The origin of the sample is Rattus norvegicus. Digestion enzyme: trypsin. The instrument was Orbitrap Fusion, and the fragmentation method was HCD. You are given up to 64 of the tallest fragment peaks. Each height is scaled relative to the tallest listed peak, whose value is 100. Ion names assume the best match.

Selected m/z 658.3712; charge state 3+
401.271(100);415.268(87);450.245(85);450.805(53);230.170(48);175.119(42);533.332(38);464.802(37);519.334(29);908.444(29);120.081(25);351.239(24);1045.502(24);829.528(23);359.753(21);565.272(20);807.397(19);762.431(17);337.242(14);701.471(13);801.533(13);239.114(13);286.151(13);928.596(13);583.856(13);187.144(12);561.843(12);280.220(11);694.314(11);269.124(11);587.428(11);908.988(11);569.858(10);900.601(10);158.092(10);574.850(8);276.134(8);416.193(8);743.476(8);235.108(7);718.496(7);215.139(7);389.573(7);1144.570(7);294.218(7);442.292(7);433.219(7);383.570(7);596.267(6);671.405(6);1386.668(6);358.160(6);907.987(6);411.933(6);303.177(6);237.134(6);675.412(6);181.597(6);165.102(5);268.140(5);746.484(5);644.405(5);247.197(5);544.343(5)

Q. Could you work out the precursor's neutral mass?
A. 1972.092 Da, found by subtracting 1.00728 from the m/z and multiplying the difference by 3.

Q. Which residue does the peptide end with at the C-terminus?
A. Arginine, i.e. R.

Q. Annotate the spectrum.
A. y1 at 175.119; y2 at 303.177; y3 at 450.245; y4 at 565.272; y5 at 694.314; y6 at 807.397; y7 at 908.444; y8 at 1045.502; y9 at 1144.570; y11 at 1386.668; b1 at 587.428; b1²⁺ at 294.218; b2 at 701.471; b2²⁺ at 351.239; b3 at 829.528; b3²⁺ at 415.268; b4 at 928.596; b4²⁺ at 464.802; b5²⁺ at 533.332; b6²⁺ at 583.856; b9²⁺ at 762.431; y1-NH3 at 158.092; y2-NH3 at 286.151; y3-NH3 at 433.219; b6-H2O²⁺ at 574.850; a3 at 801.533; a4 at 900.601; int(TL-CO) at 187.144; int(TL) at 215.139; int(VH) at 237.134; int(HT) at 239.114; int(FQ) at 276.134; int(LED) at 358.160; imm(F) at 120.081; tag ion at 230.170

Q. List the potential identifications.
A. (tmt)-K(tmt)NQVHTLEDFQR (confidence 0.99)

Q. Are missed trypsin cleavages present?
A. 1; cleavage was missed after K1.